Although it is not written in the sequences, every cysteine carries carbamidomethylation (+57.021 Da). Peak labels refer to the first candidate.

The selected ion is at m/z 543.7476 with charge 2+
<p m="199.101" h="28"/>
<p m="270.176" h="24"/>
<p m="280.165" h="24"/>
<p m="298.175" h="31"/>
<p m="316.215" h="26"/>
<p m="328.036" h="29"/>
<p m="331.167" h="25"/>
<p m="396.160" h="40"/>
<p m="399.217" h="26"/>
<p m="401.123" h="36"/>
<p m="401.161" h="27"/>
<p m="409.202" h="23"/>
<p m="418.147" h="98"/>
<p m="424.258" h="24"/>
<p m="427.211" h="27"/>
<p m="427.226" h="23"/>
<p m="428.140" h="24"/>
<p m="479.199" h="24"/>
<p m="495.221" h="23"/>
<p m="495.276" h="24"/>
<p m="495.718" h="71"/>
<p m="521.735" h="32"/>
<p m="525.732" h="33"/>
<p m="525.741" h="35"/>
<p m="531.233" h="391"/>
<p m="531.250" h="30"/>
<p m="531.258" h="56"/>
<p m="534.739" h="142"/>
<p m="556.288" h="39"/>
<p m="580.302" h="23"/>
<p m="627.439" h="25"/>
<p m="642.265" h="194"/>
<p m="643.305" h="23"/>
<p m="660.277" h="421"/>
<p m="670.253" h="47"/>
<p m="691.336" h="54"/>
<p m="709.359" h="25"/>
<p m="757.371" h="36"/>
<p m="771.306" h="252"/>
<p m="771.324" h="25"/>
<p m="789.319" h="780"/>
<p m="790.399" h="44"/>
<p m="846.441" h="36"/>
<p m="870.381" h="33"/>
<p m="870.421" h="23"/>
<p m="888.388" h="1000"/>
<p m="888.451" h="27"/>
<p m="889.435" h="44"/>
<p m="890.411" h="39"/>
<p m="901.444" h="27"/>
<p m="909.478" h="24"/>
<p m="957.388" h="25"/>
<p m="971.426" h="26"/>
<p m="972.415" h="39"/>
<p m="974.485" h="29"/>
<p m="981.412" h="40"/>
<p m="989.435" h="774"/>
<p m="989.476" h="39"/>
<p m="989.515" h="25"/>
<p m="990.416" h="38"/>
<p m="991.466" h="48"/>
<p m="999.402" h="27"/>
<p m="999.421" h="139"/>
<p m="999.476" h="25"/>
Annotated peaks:
280.165	b3-H2O
298.175	b3
401.123	y2-NH3
418.147	y2
495.221	y7++
531.233	y3
534.739	precursor-H2O++
642.265	y4-H2O
660.277	y4
771.306	y5-H2O
789.319	y5
870.381	y6-H2O
888.388	y6
971.426	y7-H2O
972.415	y7-NH3
989.435	y7
Best candidate: PTVEELY(+79.97)R
ID confidence: very high, 99%
Calculated mass: 1085.4794 Da; Mass error: +1.1 ppm; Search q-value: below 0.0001; Source protein: Apoptosis inhibitor 5 (API5, Q9BZZ5); Residues the ladder does not order: Y7-R8

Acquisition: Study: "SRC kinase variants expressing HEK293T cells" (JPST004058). Sample origin: Homo sapiens. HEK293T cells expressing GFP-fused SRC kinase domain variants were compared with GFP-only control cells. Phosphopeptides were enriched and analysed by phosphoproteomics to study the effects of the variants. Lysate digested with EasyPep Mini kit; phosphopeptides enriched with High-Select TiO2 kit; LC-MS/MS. Sample details: strain: HEK293T; material: cell lysate; extract: TiO2 phosphopeptide enrichment. The digestion used trypsin.